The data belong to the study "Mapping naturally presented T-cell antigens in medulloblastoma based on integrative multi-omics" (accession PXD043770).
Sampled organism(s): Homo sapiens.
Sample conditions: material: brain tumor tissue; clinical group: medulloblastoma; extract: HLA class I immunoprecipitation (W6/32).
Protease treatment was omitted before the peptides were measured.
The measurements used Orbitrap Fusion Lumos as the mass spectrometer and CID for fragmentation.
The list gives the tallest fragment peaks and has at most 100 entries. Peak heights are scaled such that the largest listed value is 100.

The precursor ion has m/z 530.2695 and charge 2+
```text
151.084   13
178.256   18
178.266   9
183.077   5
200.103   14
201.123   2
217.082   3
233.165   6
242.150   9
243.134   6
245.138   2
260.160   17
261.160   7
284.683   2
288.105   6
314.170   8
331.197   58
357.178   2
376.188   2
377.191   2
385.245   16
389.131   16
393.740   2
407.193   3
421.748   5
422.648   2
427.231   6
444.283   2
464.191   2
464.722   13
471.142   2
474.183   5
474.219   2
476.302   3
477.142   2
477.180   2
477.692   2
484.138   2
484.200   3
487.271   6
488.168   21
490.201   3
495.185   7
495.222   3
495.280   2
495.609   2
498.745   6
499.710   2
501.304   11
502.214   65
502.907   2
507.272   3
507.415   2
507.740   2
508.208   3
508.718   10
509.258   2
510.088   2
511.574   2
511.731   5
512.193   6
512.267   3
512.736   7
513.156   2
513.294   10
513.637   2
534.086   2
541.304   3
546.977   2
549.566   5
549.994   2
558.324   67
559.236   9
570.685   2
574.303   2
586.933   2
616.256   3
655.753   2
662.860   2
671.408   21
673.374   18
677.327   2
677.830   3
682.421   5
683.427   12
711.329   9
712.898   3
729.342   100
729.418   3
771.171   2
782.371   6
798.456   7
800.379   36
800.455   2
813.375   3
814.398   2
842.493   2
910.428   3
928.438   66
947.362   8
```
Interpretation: SEGDIGGIAQI, very high, 99%
Chemical formula: C44H74N12O18
Theoretical neutral mass: 1058.5244 Da
Precursor error: +0.0 ppm
Share of listed intensity explained: 60%
Backbone bonds with an ion: 8 of 10
Protein: Dual specificity protein phosphatase 14 (DUSP14, O95147)
Location: 20-30
Protein's organism: Homo sapiens
Marked peaks: {"int(AQ)": 200.103, "b2": 217.082, "y2-H2O": 242.150, "y2-NH3": 243.134, "y2": 260.160, "y3-NH3": 314.170, "y3": 331.197, "b4": 389.131, "y4": 444.283, "a5": 474.219, "b5-H2O": 484.200, "y5": 501.304, "b5": 502.214, "y6": 558.324, "b6": 559.236, "b7": 616.256, "y7": 671.408, "b8-H2O": 711.329, "b8": 729.342, "b9-H2O": 782.371, "b9": 800.379, "b10-H2O": 910.428, "b10": 928.438}